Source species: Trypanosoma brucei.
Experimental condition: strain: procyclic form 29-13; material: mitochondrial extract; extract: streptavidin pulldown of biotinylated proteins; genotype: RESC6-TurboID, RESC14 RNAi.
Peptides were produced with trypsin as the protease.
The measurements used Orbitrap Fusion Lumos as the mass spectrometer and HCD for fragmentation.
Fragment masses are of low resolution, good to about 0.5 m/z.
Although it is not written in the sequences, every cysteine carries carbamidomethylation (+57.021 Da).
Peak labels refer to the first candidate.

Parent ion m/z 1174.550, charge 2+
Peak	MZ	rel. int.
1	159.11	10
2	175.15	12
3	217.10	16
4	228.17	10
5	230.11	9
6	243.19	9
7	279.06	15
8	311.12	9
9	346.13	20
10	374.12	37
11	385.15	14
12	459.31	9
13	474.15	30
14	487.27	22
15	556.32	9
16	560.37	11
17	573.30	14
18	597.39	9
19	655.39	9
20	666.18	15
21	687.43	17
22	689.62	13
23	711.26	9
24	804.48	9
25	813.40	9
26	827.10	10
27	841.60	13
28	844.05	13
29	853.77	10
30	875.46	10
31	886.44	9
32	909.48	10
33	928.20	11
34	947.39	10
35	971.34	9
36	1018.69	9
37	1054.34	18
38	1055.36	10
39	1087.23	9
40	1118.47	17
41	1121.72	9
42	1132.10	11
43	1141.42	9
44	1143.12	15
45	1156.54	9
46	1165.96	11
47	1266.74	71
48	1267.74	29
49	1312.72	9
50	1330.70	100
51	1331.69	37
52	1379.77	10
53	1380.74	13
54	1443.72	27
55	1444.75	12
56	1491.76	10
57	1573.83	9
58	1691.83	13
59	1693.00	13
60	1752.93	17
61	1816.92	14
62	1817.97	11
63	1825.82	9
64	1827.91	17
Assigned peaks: 1330.70 is y(12), 1331.69 is y(12) isotope, 474.15 is y(4), 1443.72 is y(13), 1118.47 is y(10), 385.15 is b(4)-H2O, 573.30 is y(5), 1816.92 is y(16), 175.15 is y(1), 1444.75 is y(13) isotope, 1817.97 is y(16) isotope, 159.11 is a(2), 947.39 is y(8), 556.32 is y(5)-NH3, 1018.69 is b(9)
Ranked matches: {"SVSEEPFELPDGNVM[Oxidation]QVGNQR": "90%"}
Calculated monoisotopic mass: 2347.0750 Da
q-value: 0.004